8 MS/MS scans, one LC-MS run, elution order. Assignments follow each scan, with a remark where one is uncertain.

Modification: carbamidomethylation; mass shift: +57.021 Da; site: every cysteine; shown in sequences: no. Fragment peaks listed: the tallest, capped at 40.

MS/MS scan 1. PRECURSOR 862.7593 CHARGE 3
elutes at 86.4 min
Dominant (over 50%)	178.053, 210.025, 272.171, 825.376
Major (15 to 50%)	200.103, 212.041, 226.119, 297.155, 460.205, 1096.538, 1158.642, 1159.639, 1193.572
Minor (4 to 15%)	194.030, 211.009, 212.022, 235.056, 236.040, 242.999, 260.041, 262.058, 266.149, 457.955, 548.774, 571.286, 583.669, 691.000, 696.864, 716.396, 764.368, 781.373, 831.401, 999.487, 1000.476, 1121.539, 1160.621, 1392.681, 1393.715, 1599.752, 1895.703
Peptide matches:
1. AQMPPQQQQGVPQAPPAPYPSDPR as its M+1 isotope, 90%
Modifications: none; Chemical formula: C113H173N33O35S; Bonds covered: 8 of 23; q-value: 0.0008; Order taken from the database: A1-Q2, M3-Q7, Q8-V11, P12-A14, P16-A17, P18-Y19, P20-D22, P23-R24
Fragment ions: 272.17 y2 | 1096.54 y10 | 200.10 b2 | 297.16 PQA internal | 1193.57 b11 | 548.77 y10^2+ | 999.49 y9 | 1392.68 y13 | 266.15 APP internal | 781.37 b7 | 571.29 y5 | 831.40 y7

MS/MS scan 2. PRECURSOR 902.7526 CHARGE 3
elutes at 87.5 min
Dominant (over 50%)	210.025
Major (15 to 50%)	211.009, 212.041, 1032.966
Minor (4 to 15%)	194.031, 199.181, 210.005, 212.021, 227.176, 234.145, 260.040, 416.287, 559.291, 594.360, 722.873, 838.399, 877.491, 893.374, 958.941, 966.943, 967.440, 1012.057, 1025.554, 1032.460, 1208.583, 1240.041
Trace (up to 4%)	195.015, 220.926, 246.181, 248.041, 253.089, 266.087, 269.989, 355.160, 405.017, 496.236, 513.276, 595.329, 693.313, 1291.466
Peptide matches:
1. LLDGNQMEEDDNSSDVSRPADAVVK as its M+2 isotope, 85%
Modifications: none; Chemical formula: C109H178N32O46S; Bonds covered: 6 of 24; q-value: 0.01; Order taken from the database: D3-Q6, E8-D11, N12-D21, A22-V23, V24-K25
Fragment ions: 1032.97 y19^2+ isotope | 967.44 y18^2+ isotope | 199.18 a2 | 1032.46 y19^2+ | 966.94 y18^2+ | 416.29 y4 | 227.18 b2 | 722.87 y14^2+ | 246.18 y2 | 496.24 b5-NH3

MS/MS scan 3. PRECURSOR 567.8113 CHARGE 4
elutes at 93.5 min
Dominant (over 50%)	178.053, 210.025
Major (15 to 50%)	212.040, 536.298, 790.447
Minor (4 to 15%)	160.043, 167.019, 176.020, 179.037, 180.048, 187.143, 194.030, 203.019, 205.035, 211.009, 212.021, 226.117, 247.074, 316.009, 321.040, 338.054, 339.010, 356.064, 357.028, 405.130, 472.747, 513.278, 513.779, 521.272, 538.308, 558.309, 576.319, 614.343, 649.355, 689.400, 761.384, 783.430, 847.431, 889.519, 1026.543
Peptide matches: unassigned

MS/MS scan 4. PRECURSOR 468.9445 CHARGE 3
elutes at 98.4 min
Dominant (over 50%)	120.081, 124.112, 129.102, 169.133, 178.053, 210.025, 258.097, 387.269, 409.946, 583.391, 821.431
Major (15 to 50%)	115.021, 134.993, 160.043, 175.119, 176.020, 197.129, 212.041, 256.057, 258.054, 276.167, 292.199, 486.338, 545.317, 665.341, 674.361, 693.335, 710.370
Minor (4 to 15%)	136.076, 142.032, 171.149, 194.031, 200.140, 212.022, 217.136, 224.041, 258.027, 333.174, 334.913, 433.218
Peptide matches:
1. FERPYKPVVIR as its M+1 isotope, 99%
Modifications: none; Chemical formula: C67H106N18O15; Bonds covered: 6 of 10; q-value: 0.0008; Order taken from the database: F1-R3, P4-Y5, V9-I10
Fragment ions: 583.39 y5 | 120.08 F immonium | 387.27 y3 | 821.43 b6 | 486.34 y4 | 292.20 y5^2+ | 693.34 b5 | 175.12 y1 | 545.32 RPYK internal | 665.34 a5 | 433.22 b3 | 136.08 Y immonium

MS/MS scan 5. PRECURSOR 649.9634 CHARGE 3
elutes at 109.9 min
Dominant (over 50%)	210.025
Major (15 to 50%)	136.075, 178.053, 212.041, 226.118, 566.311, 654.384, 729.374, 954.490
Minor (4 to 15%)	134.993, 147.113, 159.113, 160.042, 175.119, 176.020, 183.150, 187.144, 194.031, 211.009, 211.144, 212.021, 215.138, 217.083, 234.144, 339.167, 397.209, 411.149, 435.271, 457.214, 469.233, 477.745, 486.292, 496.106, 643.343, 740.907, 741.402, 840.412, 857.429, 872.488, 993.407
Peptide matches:
1. LTSEGSTSDDPQYMFLR as its M+1 isotope, 90%
Modifications: none; Chemical formula: C83H127N21O31S; Bonds covered: 7 of 16; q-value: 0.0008; Order taken from the database: L1-T2, S3-D10, F15-L16
Fragment ions: 729.37 y5 | 136.08 Y immonium | 954.49 y7 | 566.31 y4 | 175.12 y1 | 477.75 y7^2+ | 857.43 y6 | 435.27 y3 | 187.14 a2 | 993.41 b10 | 840.41 y6-NH3 | 469.23 y7-NH3^2+ | 215.14 b2

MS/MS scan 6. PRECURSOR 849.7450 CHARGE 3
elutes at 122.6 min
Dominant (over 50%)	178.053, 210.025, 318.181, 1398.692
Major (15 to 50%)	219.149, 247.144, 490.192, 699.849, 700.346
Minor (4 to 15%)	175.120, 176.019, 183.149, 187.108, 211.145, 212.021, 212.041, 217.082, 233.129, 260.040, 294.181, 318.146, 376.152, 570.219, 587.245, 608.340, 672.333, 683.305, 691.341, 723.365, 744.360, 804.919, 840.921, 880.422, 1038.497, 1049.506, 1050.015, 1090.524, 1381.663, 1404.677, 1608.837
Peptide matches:
1. VFAMPYDNPIPGYNNNHVNTLR as its M+1 isotope, 65%
2. VFAMPYDN[Deamidated]PIPGYNNNHVNTLR, 25%
Deamidation and a 13C precursor both add about 1 Da.
Fragment ions (top candidate): 1398.69 y12 | 318.18 b3 | 700.35 y12^2+ isotope | 247.14 b2 | 699.85 y12^2+ | 219.15 a2 | 490.19 PYDN internal | 1050.02 y18^2+ isotope | 804.92 y14^2+ | 376.15 PYD internal | 1381.66 y12-NH3 | 1049.51 y18^2+ | 1608.84 y14 | 691.34 y12-NH3^2+ | 587.25 PYDNP internal | 175.12 y1 | 318.15 PGY internal

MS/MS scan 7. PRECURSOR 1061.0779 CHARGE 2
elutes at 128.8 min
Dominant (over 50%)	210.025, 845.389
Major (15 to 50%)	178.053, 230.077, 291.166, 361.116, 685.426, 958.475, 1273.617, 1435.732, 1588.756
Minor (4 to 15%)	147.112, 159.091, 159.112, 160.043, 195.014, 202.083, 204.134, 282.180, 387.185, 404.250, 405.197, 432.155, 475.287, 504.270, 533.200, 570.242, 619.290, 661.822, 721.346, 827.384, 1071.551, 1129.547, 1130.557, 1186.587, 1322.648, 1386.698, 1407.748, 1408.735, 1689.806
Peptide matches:
1. GWERPSPIQEAAIPIALSGK as its M+1 isotope, 90%
Modifications: none; Chemical formula: C96H154N26O28; Bonds covered: 7 of 19; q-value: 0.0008; Order taken from the database: G1-A12, P14-I15
Fragment ions: 1435.73 b13 | 685.43 y7 | 291.17 y3 | 159.09 W immonium | 282.18 AIP internal | 475.29 y5 | 661.82 b12^2+ | 1322.65 b12 | 404.25 y4 | 147.11 y1 | 204.13 y2

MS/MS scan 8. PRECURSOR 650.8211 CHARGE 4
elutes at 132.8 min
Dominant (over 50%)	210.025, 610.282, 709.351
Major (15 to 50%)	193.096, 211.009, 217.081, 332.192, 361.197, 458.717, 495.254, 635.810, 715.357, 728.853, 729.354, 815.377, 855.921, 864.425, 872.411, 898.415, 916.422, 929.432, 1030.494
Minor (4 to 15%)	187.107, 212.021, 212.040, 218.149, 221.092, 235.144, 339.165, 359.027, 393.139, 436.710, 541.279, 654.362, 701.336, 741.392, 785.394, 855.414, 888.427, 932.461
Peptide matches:
1. FGRPNENTPKEWLTGYVDYNAK as its M+1 isotope, 99%
Modifications: none; Chemical formula: C118H171N31O36; Bonds covered: 14 of 21; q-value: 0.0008; Order taken from the database: F1-R3, P4-E6, P9-E11, A21-K22
Fragment ions: 610.28 y5 | 709.35 y6 | 495.25 y4 | 916.42 b8 | 929.43 y8 | 872.41 y7 | 729.35 b12^2+ isotope | 193.10 GY-CO internal | 728.85 b12^2+ | 361.20 b3 | 815.38 b7 | 635.81 b11^2+ | 855.92 b15-NH3^2+ | 332.19 y3 | 458.72 b8^2+ | 864.43 b15^2+ | 898.42 b8-H2O | 785.39 b13^2+ | 654.36 PKEWL internal | 541.28 PKEW internal | 701.34 b6 | 855.41 b15-H2O^2+ | 218.15 y2 | 393.14 DYN internal | 888.43 a8 | 221.09 GY internal | 436.71 y7^2+

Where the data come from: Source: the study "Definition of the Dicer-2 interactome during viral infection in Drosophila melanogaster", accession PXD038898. The sample material stems from Drosophila melanogaster. The study maps in vivo protein partners of Dicer-2 in adult fruit flies by anti-GFP immunoprecipitation and mass spectrometry. Dicer-2 null flies complemented with wild-type, helicase-mutant or RNase III-mutant GFP::Dicer-2 were compared with control lines (wild-type and GFP-expressing) after mock (TRIS) or Drosophila C virus injection, in triplicate. Experimental condition: material: whole adult flies; extract: anti-GFP immunoprecipitate. Digestion enzyme: trypsin. The instrument in this experiment was Q Exactive.